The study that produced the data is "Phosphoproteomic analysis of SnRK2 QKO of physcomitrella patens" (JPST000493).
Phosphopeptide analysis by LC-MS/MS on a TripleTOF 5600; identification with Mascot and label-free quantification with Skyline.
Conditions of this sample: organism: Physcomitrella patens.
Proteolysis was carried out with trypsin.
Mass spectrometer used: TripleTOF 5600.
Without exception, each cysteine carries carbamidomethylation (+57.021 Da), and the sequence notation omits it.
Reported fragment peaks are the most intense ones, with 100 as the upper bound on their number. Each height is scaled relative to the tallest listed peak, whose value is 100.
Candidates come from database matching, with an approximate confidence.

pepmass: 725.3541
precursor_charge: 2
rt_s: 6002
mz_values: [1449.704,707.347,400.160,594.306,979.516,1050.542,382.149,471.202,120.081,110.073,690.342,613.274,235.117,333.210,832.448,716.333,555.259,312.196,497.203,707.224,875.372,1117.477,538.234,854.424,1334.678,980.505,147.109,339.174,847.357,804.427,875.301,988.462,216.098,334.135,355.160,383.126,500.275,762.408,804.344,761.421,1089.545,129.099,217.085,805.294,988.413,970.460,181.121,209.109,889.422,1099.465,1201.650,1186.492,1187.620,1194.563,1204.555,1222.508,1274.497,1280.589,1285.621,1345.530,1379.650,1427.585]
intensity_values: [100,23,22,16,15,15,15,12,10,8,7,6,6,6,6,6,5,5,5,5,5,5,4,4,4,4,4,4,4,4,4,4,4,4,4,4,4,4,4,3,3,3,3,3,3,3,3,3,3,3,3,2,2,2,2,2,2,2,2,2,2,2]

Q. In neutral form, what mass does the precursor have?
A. That works out to 1448.694 Da: (m/z − 1.00728) × 2.

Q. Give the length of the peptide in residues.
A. Number of residues: 13.

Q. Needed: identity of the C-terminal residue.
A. Lysine, written K.

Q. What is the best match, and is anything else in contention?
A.
#1 DFHAFADALESVK (prob. 0.99)

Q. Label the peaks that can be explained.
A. 333.210 -> y3; 832.448 -> y8; 979.516 -> y9; 1050.542 -> y10; 1187.620 -> y11; 594.306 -> y11²⁺; 1334.678 -> y12; 400.160 -> b3; 471.202 -> b4; 804.344 -> b7; 875.372 -> b8; 988.462 -> b9; 1117.477 -> b10; 382.149 -> b3-H2O; 970.460 -> b9-H2O; 1099.465 -> b10-H2O; 1449.704 -> p; 110.073 -> Imm-H; 120.081 -> Imm-F

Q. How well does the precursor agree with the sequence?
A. 0.0 ppm, based on a calculated m/z of 725.3541.

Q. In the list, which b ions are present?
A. b3, b4, b7, b8, b9 and b10.

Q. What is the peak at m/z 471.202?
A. At m/z 471.202: b4, corresponding to the first 4 residues (DFHA), charge 1+.

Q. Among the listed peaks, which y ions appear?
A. y3, y8, y9, y10, y11 and y12.